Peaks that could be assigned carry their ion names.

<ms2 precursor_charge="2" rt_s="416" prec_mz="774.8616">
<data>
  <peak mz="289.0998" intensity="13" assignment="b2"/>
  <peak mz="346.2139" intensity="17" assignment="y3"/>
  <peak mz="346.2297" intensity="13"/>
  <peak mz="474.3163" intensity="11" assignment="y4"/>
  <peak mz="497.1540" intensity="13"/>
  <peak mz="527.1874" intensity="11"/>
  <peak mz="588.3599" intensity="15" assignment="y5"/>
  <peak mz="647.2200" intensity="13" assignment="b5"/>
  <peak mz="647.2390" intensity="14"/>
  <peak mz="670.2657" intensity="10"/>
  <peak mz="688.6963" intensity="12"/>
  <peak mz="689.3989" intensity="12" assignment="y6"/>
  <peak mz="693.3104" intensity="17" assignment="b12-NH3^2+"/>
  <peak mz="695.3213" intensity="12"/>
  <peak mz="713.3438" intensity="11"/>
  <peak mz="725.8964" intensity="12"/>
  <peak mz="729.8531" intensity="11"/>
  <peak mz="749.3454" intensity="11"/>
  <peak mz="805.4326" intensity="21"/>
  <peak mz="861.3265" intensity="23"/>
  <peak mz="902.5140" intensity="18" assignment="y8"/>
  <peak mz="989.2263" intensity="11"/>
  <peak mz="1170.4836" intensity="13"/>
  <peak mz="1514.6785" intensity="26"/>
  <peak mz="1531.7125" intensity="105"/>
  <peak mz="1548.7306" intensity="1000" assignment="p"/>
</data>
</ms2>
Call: C[Carbamidomethyl]QDQDNVTNKAQK
Match confidence: probable, 85%
Mods: carbamidomethylation on C1
Explained intensity: 77%
Backbone bonds with an ion: 6 of 12
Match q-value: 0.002
Specificity: one end was not made by the enzyme
Order taken from the database: C1-Q2, D3-D5, N6-V7, A11-K13

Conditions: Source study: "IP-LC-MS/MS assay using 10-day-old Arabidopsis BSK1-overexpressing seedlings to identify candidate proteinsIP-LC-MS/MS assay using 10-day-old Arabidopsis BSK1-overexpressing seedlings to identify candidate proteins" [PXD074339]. Source species: Arabidopsis thaliana. Sample conditions: material: seedlings; time: 10 days; extract: anti-GFP immunoprecipitation. enzyme=trypsin. Fragmentation: CID; instrument: timsTOF Pro.